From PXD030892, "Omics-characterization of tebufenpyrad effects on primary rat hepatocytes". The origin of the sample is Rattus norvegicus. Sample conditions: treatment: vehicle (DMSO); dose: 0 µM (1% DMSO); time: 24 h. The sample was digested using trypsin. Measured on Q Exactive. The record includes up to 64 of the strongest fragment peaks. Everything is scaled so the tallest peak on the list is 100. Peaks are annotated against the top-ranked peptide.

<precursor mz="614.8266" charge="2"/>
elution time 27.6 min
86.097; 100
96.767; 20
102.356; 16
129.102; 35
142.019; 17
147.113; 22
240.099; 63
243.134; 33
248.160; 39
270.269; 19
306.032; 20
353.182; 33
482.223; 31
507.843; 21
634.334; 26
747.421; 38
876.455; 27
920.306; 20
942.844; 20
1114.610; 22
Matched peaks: 147.113 (y1); 248.160 (y2); 634.334 (y5); 747.421 (y6); 876.455 (y7); 240.099 (b2); 353.182 (b3); 482.223 (b4); 129.102 (y1-H2O); 243.134 (int LE); 86.097 (imm. L/I)
Rank 1: (-17.03)-QQLELEKETK
How sure: firm, 99%
Lower-ranked matches: -
Mass error: +3.2 ppm
Explained intensity: 72%
Protein's organism: Rattus norvegicus
Order taken from the database: Q1-Q2, E6-E8